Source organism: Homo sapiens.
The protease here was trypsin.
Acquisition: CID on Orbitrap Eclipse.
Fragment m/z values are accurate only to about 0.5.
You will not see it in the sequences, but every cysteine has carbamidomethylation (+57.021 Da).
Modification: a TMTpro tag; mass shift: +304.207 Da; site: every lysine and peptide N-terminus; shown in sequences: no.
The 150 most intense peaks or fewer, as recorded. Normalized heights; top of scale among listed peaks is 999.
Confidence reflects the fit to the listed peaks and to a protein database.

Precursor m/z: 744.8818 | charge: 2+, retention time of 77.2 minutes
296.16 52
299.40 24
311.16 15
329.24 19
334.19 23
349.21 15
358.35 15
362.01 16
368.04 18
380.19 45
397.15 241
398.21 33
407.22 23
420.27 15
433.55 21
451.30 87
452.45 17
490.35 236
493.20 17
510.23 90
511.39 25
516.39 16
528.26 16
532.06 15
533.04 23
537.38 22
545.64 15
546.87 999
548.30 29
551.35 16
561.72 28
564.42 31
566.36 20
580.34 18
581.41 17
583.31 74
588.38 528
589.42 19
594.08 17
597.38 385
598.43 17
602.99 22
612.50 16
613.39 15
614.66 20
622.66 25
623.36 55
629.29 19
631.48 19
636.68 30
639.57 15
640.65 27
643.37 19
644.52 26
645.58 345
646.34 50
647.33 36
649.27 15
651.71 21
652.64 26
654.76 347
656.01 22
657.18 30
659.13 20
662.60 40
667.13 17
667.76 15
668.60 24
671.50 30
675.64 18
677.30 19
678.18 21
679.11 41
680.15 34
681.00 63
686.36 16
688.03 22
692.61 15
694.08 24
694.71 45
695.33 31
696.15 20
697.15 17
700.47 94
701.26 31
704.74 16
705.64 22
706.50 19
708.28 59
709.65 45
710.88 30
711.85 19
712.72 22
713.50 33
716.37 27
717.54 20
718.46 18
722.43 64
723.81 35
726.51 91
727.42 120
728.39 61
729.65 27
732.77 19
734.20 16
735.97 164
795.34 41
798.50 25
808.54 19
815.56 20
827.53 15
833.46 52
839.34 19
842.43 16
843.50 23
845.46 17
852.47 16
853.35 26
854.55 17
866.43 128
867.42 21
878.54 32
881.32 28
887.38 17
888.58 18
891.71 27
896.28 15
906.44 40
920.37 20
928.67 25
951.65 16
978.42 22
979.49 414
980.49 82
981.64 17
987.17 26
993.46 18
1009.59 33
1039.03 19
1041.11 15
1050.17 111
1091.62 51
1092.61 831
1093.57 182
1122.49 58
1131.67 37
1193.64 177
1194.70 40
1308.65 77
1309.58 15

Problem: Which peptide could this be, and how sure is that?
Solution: DYPDALITNY
Probability: 99%

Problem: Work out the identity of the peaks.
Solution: 1092.61 = b7, 979.49 = b6, 397.15 = y3, 1093.57 = b7 13C, 1193.64 = b8, 735.97 = parent-H2O++, 866.43 = b5, 510.23 = y4, 980.49 = b6 13C, 583.31 = b2, 623.36 = y5, 296.16 = y2, 380.19 = y3-NH3, 795.34 = b4, 906.44 = y8, 1194.70 = b8 13C, 398.21 = y3 13C, 511.39 = y4 13C, 867.42 = b5 13C

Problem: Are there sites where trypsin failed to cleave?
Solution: It has none.

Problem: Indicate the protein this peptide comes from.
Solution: Mitochondrial inner membrane protein Mpv17 (MPV17, P39210), residues 126 to 135.